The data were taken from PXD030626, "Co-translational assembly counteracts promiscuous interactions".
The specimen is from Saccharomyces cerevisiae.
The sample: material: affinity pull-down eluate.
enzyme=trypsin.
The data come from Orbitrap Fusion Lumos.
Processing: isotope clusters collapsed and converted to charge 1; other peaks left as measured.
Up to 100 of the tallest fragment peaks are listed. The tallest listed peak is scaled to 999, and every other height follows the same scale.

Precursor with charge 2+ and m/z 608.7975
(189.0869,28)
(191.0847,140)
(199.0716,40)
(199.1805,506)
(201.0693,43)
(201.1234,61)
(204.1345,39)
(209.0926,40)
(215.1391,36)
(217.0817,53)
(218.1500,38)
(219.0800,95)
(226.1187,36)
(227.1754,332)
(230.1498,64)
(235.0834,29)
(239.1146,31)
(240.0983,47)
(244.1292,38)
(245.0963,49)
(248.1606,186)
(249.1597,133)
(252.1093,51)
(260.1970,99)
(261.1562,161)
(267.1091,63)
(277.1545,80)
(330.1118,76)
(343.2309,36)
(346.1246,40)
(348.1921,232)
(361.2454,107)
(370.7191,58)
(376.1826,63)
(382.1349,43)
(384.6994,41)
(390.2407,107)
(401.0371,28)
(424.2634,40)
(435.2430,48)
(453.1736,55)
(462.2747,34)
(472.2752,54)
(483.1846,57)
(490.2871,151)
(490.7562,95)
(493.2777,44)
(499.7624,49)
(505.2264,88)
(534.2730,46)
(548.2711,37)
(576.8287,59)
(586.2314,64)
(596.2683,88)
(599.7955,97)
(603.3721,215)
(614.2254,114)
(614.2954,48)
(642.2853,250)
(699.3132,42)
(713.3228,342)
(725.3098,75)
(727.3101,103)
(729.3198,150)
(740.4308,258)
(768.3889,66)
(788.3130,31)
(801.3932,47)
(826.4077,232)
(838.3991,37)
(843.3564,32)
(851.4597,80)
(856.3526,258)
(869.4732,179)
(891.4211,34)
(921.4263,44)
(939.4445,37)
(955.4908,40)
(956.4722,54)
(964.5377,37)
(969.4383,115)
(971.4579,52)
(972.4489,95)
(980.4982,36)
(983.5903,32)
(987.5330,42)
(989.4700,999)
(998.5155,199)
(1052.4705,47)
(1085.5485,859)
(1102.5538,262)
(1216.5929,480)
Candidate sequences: {"MSEEHLELTK": "99%"}
Modifications: none
Explained intensity: 43%
Bonds covered: 8 of 9
Species: Saccharomyces cerevisiae
Measured neutral mass: 1215.580 Da
What each peak is: 191.08 a2, 201.07 b2-H2O, 219.08 b2, 230.15 y2-H2O, 248.16 y2, 330.11 b3-H2O, 343.23 y3-H2O, 346.12 internal SEE, 361.25 y3, 370.72 y6^2, 435.24 y7^2, 472.28 y4-H2O, 483.18 internal SEEH, 490.29 y4, 490.76 y8-H2O^2, 493.28 internal HLEL, 499.76 y8^2, 534.27 y9-H2O^2, 586.23 a5, 599.80 prec-H2O^2, 603.37 y5, 614.23 b5, 699.31 a6, 727.31 b6, 740.43 y6, 851.46 y7-H2O, 856.35 b7, 869.47 y7, 969.44 b8, 980.50 y8-H2O, 998.52 y8, 1052.47 b9-H2O, 1085.55 y9, 1216.59 prec